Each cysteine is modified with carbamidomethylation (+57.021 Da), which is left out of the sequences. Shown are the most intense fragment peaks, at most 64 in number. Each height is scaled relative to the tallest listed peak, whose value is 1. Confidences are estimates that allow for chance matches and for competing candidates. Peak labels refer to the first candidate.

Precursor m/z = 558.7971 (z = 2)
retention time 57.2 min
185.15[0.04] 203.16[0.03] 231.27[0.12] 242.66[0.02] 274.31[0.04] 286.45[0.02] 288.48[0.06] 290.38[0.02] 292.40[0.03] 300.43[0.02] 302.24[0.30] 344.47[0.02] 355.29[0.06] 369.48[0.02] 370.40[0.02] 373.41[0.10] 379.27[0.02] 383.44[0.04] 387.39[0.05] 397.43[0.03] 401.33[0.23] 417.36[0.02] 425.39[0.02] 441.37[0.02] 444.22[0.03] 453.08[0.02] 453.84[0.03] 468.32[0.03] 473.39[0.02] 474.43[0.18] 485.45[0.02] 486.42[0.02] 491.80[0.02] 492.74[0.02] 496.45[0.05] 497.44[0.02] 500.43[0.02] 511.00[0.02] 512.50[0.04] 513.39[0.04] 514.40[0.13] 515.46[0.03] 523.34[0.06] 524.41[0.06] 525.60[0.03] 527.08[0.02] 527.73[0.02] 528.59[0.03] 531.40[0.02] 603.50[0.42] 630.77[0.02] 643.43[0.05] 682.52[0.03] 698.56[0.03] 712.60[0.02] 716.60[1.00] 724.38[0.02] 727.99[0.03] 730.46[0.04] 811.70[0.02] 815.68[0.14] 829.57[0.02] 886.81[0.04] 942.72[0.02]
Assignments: y2 (288.48); y3 (387.39); y4 (474.43); y5 (603.50); y6 (716.60); y7 (815.68); y8 (886.81); b2 (231.27); b3 (302.24); b4 (401.33); b5 (514.40); b6 (643.43); b7 (730.46); b8 (829.57); y3-H2O (369.48); y6-H2O (698.56); b4-H2O (383.44); b5-H2O (496.45); a2 (203.16); a3 (274.31); a4 (373.41); a5 (486.42); b5-H2O 13C (497.44); b5 13C (515.46)
Top candidate: DDAVLESVIR [99%]
Mods: none
Calculated mass: 1115.5823 Da
Intensity explained: 76%
Cleavages seen: 7 of 9
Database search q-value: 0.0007
Protein: Protein timeless (tim, P49021)
Residues: 75-84
Measured neutral mass: 1115.580 Da
Stretches of unproven order: I9-R10

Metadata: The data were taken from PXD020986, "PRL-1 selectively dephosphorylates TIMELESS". The analysed material came from Drosophila melanogaster. Experimental condition: strain: S2; material: cells, immunoprecipitated gel band. Peptides were produced with trypsin as the protease. Data were collected with CID fragmentation on LTQ Orbitrap Elite. Low-resolution MS/MS; allow 0.5 m/z on fragment masses.